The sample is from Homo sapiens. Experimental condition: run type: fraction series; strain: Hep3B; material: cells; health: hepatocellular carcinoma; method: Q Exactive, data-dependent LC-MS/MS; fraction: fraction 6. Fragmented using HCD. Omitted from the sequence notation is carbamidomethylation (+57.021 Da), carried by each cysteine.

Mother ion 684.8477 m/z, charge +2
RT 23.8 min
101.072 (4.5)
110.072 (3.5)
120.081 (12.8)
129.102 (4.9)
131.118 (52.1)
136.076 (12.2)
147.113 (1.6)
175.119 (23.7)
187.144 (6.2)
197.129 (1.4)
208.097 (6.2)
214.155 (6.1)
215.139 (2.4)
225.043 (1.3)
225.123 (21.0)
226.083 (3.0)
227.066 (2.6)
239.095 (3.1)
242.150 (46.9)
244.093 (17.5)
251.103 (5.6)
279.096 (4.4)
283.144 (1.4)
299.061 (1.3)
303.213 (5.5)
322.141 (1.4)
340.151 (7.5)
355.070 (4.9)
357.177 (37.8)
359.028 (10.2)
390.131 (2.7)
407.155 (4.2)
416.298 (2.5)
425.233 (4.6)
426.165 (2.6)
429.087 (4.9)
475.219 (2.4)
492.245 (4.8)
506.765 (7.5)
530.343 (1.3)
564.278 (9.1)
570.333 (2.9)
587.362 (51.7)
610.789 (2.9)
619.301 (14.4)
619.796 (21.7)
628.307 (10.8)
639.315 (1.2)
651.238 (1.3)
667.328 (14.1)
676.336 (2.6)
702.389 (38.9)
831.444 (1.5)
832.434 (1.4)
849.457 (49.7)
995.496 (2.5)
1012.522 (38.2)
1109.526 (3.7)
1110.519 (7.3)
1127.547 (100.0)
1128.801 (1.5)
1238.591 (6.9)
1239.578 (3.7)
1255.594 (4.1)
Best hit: LQDYFDGNLKR
Probability correct: 99%
Alternatives: none close
PTMs: none
Chemical formula: C61H93N17O19
Precursor error: -1.8 ppm
Bond coverage: 10 of 10
Organism: Homo sapiens
Neutral mass: 1367.681 Da
Order taken from the database: none
Fragment assignments:
imm Q	101.072
imm F	120.081
imm Y	136.076
y1	175.119
a2	214.155
b2-17	225.123
b2	242.150
internal-QD	244.093
internal-DY-28	251.103
internal-DY	279.096
y2	303.213
b3-17	340.151
b3	357.177
internal-QDY	407.155
y3	416.298
y7(2+)	425.233
internal-DYF	426.165
y8(2+)	506.765
y4	530.343
y9(2+)	564.278
y5-17	570.333
y5	587.362
y10-18(2+)	619.301
y10-17(2+)	619.796
y10(2+)	628.307
precursor-17(2+)	676.336
y6	702.389
y7-18	831.444
y7-17	832.434
y7	849.457
y8-17	995.496
y8	1012.522
y9-17	1110.519
y9	1127.547
y10-17	1238.591